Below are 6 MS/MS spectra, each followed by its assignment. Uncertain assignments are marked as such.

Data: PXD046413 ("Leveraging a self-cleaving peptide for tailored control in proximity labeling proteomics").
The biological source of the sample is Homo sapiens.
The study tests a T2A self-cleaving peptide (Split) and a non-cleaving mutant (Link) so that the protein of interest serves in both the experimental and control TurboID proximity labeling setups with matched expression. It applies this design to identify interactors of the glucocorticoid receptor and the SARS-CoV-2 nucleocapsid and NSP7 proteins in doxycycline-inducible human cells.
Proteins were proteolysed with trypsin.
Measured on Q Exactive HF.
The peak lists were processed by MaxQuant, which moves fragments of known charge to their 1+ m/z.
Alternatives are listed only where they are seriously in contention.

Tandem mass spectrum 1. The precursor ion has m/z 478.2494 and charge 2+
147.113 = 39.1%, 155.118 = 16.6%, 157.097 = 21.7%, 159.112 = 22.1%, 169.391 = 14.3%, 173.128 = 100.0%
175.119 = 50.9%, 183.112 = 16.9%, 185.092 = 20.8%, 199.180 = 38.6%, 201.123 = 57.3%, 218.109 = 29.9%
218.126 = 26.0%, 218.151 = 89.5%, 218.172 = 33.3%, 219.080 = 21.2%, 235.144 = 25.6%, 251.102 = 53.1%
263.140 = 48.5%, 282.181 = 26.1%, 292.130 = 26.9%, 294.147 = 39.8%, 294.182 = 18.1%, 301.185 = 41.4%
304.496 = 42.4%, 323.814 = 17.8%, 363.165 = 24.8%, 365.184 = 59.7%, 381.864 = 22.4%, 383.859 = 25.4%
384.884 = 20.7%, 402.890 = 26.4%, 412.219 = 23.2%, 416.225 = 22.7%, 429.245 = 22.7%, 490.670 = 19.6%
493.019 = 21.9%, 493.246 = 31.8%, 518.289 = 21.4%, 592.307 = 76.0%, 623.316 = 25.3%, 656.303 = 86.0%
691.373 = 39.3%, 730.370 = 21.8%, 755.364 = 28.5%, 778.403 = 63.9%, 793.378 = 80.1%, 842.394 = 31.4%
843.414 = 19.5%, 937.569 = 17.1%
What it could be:
1. LSVYQAM[Oxidation]K - 99%
Molecular formula: C42H70N10O13S | Calculated mass: 954.4845 Da | Explained intensity: 44% | Backbone bonds with an ion: 7 of 7
Ions assigned: y1 147.113 | y2 294.147 | y3 365.184 | y4 493.246 | y5 656.303 | y6 755.364 | y7 842.394 | b2 201.123 | y3-CH4SO 301.185 | y4-CH4SO 429.245 | y5-CH4SO 592.307 | y6-CH4SO 691.373 | y7-CH4SO 778.403 | b2-H2O 183.112 | b3-H2O 282.181 | a2 173.128 | internal YQA 363.165

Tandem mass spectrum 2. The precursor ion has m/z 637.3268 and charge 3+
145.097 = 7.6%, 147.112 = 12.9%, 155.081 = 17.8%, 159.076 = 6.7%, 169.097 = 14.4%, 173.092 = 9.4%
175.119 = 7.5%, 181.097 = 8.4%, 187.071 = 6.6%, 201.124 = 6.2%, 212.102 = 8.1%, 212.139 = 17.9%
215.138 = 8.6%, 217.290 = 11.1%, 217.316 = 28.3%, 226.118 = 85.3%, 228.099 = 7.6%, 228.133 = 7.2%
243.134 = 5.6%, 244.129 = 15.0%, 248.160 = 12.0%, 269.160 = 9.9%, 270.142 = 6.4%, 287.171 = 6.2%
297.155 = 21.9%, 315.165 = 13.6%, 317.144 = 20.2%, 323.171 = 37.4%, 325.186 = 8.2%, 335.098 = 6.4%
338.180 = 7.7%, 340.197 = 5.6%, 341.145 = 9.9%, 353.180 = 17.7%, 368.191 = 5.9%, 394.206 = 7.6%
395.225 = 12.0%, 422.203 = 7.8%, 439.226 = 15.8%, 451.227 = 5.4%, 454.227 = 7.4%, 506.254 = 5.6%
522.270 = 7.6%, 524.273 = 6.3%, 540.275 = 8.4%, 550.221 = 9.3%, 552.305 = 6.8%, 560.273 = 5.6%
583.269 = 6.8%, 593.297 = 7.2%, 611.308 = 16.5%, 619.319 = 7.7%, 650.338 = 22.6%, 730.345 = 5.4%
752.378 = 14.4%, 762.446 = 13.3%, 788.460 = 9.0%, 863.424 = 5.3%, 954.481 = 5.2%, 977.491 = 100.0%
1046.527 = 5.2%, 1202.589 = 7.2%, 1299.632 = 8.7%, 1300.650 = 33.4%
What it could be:
1. ATAAPAGAPPQPQDLEFTK - 99%
Molecular formula: C85H132N22O28 | Calculated mass: 1908.9581 Da | Explained intensity: 62% | Backbone bonds with an ion: 12 of 18
Ions assigned: y1 147.112 | y2 248.160 | y3 395.225 | y4 524.273 | y6 752.378 | y8 977.491 | y10 1202.589 | y11 1299.632 | y11^2 650.338 | b2 173.092 | b3 244.129 | b4 315.165 | b7 540.275 | b8 611.308 | y4-H2O 506.254 | y7-NH3 863.424 | b2-H2O 155.081 | b3-H2O 226.118 | b4-H2O 297.155 | b5-H2O 394.206 | b7-H2O 522.270 | b8-H2O 593.297 | a2 145.097 | a4 287.171 | internal AP 169.097 | internal LE-CO 215.138 | internal LE 243.134 | internal PPQ 323.171 | internal PQD 341.145 | internal PQPQ 451.227 | internal PQDL 454.227 | internal PQDLE 583.269

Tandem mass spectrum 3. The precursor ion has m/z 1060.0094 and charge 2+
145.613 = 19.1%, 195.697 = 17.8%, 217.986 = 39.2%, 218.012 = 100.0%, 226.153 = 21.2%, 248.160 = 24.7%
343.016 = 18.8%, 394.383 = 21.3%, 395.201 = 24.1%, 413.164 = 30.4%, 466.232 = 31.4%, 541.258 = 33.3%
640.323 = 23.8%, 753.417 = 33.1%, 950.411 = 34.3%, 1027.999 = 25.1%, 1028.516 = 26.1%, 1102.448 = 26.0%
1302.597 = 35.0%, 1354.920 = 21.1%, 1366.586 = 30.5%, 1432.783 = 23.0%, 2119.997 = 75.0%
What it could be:
1. KPDAEVLTVESPEEEAM[Oxidation]TK - 90%
Molecular formula: C89H147N21O36S | Calculated mass: 2118.0038 Da | Explained intensity: 44% | Backbone bonds with an ion: 8 of 18
Ions assigned: y2 248.160 | y3 395.201 | y4 466.232 | y8 950.411 | y12 1366.586 | b2 226.153 | b5 541.258 | b6 640.323 | b7 753.417 | y12-CH4SO 1302.597 | internal PDAE 413.164

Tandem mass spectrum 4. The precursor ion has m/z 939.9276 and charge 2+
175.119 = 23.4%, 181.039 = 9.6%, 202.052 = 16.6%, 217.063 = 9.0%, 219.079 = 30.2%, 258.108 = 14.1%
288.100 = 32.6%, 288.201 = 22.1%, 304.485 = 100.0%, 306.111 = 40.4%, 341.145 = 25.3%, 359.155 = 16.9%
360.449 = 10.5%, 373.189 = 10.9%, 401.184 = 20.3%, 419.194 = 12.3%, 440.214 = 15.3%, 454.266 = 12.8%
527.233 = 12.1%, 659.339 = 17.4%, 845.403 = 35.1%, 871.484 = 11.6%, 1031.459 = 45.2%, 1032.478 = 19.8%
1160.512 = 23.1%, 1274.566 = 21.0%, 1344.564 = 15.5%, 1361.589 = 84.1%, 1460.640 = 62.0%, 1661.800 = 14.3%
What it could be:
1. AM[Oxidation]SLVSNEGEGEQNEIR - 99%
Molecular formula: C74H123N23O32S | Calculated mass: 1877.8425 Da | Explained intensity: 65% | Backbone bonds with an ion: 11 of 16
Ions assigned: y1 175.119 | y2 288.201 | y5 659.339 | y7 845.403 | y9 1031.459 | y10 1160.512 | y11 1274.566 | y12 1361.589 | y13 1460.640 | b2 219.079 | b3 306.111 | b4 419.194 | y12-NH3 1344.564 | b3-H2O 288.100 | b4-H2O 401.184 | b5-CH4SO 454.266 | internal EQ 258.108

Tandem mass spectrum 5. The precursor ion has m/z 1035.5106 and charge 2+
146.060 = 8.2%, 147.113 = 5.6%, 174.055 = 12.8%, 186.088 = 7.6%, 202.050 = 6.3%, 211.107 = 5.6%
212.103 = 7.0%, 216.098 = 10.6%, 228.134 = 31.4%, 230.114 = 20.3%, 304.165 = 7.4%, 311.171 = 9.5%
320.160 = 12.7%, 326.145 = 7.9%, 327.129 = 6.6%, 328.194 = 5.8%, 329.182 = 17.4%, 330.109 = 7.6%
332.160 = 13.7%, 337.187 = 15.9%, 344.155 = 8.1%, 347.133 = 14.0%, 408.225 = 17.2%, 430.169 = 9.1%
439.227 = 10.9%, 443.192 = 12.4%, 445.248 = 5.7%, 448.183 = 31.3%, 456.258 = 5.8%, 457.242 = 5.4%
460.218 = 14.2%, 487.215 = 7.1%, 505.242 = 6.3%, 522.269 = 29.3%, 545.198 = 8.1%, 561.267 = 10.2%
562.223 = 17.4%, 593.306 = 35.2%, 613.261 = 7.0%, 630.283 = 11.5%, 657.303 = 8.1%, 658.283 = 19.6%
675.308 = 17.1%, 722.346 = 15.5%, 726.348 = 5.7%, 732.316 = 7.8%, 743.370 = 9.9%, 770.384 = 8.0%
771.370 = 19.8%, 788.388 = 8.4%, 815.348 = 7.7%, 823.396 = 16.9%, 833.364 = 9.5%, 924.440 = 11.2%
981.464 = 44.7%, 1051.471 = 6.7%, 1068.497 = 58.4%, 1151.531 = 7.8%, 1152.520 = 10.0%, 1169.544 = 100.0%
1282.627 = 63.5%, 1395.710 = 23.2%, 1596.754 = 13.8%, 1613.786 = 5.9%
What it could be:
1. QQTVM[+15.9949]AIATKIALQM[+15.9949]NC[+45.9877]K - 55%
2. other - 45%
Ions assigned: y1 147.113 | y11 1282.627 | y12 1395.710 | y14 1613.786 | b4 457.242 | b6 675.308 | b7 788.388 | y14-NH3 1596.754 | b4-H2O 439.227 | b6-H2O 657.303 | b6-NH3 658.283 | b7-H2O 770.384 | b7-NH3 771.370 | internal QTV-H2O 311.171 | internal QTV 329.182 | internal M[+15.9949]AI 332.160 | internal ALQM[+15.9949] 460.218

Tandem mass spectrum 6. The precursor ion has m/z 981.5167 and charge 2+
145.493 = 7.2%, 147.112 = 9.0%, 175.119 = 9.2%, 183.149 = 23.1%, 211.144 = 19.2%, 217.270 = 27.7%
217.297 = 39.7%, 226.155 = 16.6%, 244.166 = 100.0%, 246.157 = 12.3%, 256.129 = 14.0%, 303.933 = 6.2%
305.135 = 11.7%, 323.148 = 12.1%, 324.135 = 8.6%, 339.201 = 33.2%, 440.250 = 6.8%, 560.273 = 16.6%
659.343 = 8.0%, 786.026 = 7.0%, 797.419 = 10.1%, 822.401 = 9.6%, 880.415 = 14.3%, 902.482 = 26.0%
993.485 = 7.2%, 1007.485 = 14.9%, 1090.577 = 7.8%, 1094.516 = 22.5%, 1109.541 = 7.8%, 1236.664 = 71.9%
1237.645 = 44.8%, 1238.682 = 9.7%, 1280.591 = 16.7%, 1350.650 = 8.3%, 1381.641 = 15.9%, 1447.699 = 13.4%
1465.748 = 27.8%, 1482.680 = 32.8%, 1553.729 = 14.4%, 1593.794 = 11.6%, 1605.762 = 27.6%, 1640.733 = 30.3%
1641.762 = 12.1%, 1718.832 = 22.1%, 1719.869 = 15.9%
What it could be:
1. SAPIQTQPEARPEAELPK - 90%
Molecular formula: C85H140N24O29 | Calculated mass: 1961.0218 Da | Explained intensity: 40% | Backbone bonds with an ion: 8 of 17
Ions assigned: y1 147.112 | y2 244.166 | y11 1236.664 | y13 1465.748 | y14 1593.794 | y14^2 797.419 | y16^2 902.482 | b3 256.129 | b15 1605.762 | y2-H2O 226.155 | internal PIQ 339.201 | internal PIQT 440.250